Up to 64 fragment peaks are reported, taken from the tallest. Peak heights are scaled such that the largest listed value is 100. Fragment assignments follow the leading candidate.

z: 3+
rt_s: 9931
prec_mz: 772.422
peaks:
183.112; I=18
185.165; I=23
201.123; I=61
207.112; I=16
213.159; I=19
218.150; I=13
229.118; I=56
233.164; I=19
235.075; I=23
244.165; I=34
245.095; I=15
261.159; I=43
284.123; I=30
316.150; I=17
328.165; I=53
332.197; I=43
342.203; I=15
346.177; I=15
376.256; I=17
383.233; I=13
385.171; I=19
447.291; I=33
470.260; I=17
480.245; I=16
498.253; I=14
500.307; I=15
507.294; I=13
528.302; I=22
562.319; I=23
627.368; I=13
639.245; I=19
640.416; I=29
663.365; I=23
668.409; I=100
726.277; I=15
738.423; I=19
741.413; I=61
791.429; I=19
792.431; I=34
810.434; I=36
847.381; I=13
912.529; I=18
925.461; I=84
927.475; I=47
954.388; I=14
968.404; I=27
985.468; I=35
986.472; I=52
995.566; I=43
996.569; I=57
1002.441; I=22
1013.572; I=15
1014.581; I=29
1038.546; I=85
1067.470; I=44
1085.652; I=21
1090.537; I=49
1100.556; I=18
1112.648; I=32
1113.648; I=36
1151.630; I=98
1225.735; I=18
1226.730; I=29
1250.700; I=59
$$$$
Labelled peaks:
- y2 +PK, 244.165
- y7, 741.413
- y9 +GE, 927.475
- y10 +Y, 1090.537
- b6, 668.409
- b7++ +P, 383.233
- b8 +F, 912.529
- b9 +T, 1013.572
- b9++, 507.294
- b10 +V, 1112.648
- b11 +L, 1225.735
- b9-H2O, 995.566
- a6, 640.416
- internal-GEP, 284.123
- internal-PFT-H2O, 328.165
- internal-PFT, 346.177
- internal-PGET, 385.171
- internal-PGETL, 498.253
- b10 iso1, 1113.648
Peptide candidates:
1) LRELGVPFTVLYGEPGETLPK | 0.90
Modifications: none; Intensity explained: 32%; Bonds covered: 9 of 20; From protein: Deoxyribodipyrimidine photo-lyase (phr, Q8KF21); Position in protein: 87-107; Taxon: Chlorobaculum tepidum; Observed mass: 2314.244 Da; Order not shown by the fragments: L1-V6, G13-E14, P15-L19, P20-K21

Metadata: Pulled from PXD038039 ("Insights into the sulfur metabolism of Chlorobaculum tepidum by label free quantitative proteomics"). The sample analysed here came from Chlorobaculum tepidum TLS. Experimental condition: material: whole cell lysate; time: 20 hours post incubation. Protein digestion was performed with trypsin. Tandem mass spectra were obtained by HCD.